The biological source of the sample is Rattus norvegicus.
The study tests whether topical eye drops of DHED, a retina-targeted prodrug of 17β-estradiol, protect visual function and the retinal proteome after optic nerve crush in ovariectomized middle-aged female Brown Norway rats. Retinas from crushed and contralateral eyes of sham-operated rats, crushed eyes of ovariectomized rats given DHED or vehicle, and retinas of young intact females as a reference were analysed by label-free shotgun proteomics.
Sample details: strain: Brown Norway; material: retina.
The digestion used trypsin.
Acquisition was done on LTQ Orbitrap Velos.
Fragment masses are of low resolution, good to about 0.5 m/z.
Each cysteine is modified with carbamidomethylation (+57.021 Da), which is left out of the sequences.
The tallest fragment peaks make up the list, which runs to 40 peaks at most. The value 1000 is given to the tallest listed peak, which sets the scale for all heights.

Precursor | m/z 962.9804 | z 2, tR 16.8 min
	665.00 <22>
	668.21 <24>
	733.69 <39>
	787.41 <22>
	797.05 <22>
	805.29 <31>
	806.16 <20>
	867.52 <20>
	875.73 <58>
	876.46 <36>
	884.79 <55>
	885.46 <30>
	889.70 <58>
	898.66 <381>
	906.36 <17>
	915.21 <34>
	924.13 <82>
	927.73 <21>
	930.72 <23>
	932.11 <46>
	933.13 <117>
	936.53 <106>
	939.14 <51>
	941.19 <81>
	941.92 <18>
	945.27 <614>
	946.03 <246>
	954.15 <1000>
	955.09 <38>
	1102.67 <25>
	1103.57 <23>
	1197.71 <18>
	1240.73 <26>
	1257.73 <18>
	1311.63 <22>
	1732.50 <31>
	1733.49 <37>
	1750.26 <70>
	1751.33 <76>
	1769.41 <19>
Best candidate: EWGSHAHTFQVQSVRR
Conf.: very likely, 90%
PTMs: none
Mass error: +0.5 ppm
Share of listed intensity explained: 45%
Bonds covered: 6 of 15
Protein match: Beta-crystallin A4 (Cryba4, P56374)
Position in protein: 178-193
Protein's organism: Rattus norvegicus
Ions assigned:
	665.00 <22> "y11^2+"
	668.21 <24> "b6"
	733.69 <39> "y12^2+"
	787.41 <22> "b7-18"
	797.05 <22> "none"
	805.29 <31> "b7"
	806.16 <20> "b7 iso1"
	867.52 <20> "none"
	875.73 <58> "none"
	876.46 <36> "none"
	884.79 <55> "none"
	885.46 <30> "none"
	889.70 <58> "none"
	898.66 <381> "y15^2+"
	906.36 <17> "b8"
	915.21 <34> "none"
	924.13 <82> "none"
	927.73 <21> "none"
	930.72 <23> "none"
	932.11 <46> "none"
	933.13 <117> "none"
	936.53 <106> "none"
	939.14 <51> "none"
	941.19 <81> "none"
	941.92 <18> "none"
	945.27 <614> "none"
	946.03 <246> "none"
	954.15 <1000> "parent-18^2+"
	955.09 <38> "none"
	1102.67 <25> "y9-18"
	1103.57 <23> "none"
	1197.71 <18> "none"
	1240.73 <26> "y10-17"
	1257.73 <18> "y10"
	1311.63 <22> "y11-17"
	1732.50 <31> "none"
	1733.49 <37> "none"
	1750.26 <70> "none"
	1751.33 <76> "none"
	1769.41 <19> "none"